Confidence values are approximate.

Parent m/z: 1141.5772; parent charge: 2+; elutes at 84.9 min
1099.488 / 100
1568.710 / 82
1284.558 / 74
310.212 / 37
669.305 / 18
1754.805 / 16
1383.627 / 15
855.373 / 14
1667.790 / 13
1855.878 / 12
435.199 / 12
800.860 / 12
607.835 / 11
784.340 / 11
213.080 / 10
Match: ILTVTSVGGAVGQPFADAYC[Carbamidomethyl]GAK - 99%
Theoretical neutral mass: 2281.1413 Da | Precursor mass error: -0.6 ppm | Order taken from the database: I1-V4, G8-A10, G12-Q13, P14-F15, A18-Y19, C20-K23
Assignments:
1099.488 / 100 [y10]
1568.710 / 82 [y16]
1284.558 / 74 [y12]
310.212 / 37 [b3-H2O]
669.305 / 18 [y6]
1754.805 / 16 [y18]
1383.627 / 15 [y13]
855.373 / 14 [y8]
1667.790 / 13 [y17]
1855.878 / 12 [y19]
435.199 / 12 [y4]
800.860 / 12 [unknown]
607.835 / 11 [unknown]
784.340 / 11 [y7]
213.080 / 10 [unknown]

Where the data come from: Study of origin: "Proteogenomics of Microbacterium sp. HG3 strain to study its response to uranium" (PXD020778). Source organism: Microbacterium sp. Recorded for this sample: strain: HG3. Protease used: trypsin. Recorded on Q Exactive HF.